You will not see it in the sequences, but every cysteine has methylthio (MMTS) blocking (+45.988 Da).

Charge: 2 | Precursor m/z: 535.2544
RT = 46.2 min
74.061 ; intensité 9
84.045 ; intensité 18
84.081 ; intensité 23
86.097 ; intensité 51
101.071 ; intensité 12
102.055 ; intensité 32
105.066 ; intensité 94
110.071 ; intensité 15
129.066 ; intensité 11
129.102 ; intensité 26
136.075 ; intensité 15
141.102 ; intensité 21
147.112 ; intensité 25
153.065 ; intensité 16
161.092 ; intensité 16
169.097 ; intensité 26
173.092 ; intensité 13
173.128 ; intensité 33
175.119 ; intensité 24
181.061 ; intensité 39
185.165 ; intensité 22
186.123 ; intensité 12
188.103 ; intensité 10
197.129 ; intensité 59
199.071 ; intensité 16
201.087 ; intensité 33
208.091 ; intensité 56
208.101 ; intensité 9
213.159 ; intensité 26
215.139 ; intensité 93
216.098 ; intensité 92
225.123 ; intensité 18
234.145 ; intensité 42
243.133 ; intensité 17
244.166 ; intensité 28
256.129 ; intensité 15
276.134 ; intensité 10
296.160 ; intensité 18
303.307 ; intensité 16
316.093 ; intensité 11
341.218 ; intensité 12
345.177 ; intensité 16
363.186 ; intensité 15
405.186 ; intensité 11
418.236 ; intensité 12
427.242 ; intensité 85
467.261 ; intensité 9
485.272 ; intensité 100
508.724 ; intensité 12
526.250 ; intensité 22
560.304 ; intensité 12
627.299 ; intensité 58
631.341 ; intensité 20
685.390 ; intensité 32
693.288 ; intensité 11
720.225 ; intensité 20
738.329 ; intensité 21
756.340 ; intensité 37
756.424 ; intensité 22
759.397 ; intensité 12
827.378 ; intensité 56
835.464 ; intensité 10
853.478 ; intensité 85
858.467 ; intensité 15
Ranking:
- ELAETYESK | 99%
Modified residues: none | Molecular formula: C46H72N10O19 | Monoisotopic mass: 1068.4975 Da | Share of listed intensity explained: 34% | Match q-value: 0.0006 | Species: Mus musculus | Order not fixed by the main ion series: E1-L2
Matched peaks:
* 147.112 = y1 +K
* 234.145 = y2 +S
* 363.186 = y3 +E
* 526.250 = y4 +Y
* 627.299 = y5 +T
* 756.340 = y6 +E
* 827.378 = y7 +A
* 243.133 = b2 +EL
* 129.102 = y1-H2O
* 345.177 = y3-H2O
* 738.329 = y6-H2O
* 405.186 = y7-H2O²⁺
* 225.123 = b2-H2O
* 296.160 = b3-H2O
* 102.055 = a1
* 215.139 = a2
* 74.061 = imm. T
* 84.045 = imm. E-H2O
* 84.081 = imm. K-NH3
* 86.097 = imm. L/I
* 136.075 = imm. Y

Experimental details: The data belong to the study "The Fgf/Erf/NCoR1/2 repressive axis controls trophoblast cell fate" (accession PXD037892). Taxon: Mus musculus. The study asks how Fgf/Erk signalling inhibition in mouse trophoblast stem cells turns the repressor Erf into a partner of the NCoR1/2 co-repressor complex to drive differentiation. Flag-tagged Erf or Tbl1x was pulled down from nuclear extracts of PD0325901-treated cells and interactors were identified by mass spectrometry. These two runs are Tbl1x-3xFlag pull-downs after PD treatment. The sample: strain: TSGFP trophoblast stem cell line; material: trophoblast stem cells; genotype: Tbl1x-3xFlag overexpression; treatment: PD0325901; dose: 3 µM; extract: anti-FLAG co-immunoprecipitation of nuclear extract, on-bead digest; method: Q Exactive HF. Protease used: trypsin. The method of fragmentation was HCD.